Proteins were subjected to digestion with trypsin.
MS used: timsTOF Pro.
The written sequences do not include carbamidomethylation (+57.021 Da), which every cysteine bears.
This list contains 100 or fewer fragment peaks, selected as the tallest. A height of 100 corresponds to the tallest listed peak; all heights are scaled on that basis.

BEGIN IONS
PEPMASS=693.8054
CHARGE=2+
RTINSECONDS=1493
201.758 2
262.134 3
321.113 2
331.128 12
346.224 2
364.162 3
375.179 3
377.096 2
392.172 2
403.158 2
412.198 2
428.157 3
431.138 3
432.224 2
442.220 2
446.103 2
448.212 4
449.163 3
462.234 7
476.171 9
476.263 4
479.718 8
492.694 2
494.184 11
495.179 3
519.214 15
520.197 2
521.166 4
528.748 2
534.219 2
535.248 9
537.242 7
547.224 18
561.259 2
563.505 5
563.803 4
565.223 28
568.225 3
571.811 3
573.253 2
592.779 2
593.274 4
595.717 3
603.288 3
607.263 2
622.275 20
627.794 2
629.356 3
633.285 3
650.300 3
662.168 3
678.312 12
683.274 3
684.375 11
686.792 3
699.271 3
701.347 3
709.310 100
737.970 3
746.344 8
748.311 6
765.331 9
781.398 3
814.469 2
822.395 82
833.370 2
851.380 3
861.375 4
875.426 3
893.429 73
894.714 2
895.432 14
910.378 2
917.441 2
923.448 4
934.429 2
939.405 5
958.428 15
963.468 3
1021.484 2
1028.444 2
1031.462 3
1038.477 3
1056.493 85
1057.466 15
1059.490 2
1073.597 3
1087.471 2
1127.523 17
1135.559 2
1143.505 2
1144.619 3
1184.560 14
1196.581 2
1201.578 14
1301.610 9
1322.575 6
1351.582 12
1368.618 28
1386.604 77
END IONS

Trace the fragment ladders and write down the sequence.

The neutral mass is 1385.596 Da for the 2+ precursor at m/z 693.8054.

y ladder, read from the C-terminal end, beginning with water plus a proton (19.018):
y2 262.134: +243.116 = tentatively D + K, or G + W, or R + S, order unknown
y3 448.212: +186.078 = W
y4 535.248: +87.036 = S
y5 622.275: +87.027 = S
y6 709.310: +87.035 = S
y7 822.395: +113.085 = L/I
y8 893.429: +71.034 = A
y9 1056.493: +163.064 = Y
y10 1127.523: +71.030 = A
y11 1184.560: +57.037 = G
The gap from the last y ion to the whole peptide (MH+) is 202.04, which corresponds to tentatively D + S, order unknown

Here is the b series, read from the N-terminus and starting from a proton (1.007):
b 331.128: +330.121 = a gap that this step does not resolve
b 494.184: +163.056 = Y
b 565.223: +71.039 = A
b 678.312: +113.089 = L/I
b 765.331: +87.019 = S
b 939.405: +174.074 = a mass that would fit S + S
MH+ - H2O - last b ion: 429.19 = a gap that this step does not resolve

What the steps support is [202.04 Da]GAYALSSSW[243.116 Da]; they leave the rest open. Each L may be isoleucine.

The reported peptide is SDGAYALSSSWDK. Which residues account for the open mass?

202.04 = SD (calculated 202.059)
243.116 = DK (calculated 243.122)
Total: 1385.610 Da calculated, 1385.596 Da from the precursor.

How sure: 99%
Explained peaks: 709.310 y6 | 1056.493 y9 | 822.395 y7 | 1386.604 parent | 893.429 y8 | 565.223 b6 | 622.275 y5 | 547.224 b6-H2O | 1127.523 y10 | 1184.560 y11 | 678.312 b7 | 331.128 b4 | 494.184 b5 | 765.331 b8 | 535.248 y4 | 476.171 b5-H2O | 939.405 b10 | 448.212 y3 | 262.134 y2 | 650.300 y12^2 | 1038.477 y9-H2O | 875.426 y8-H2O | 528.748 y9^2 | 592.779 y11^2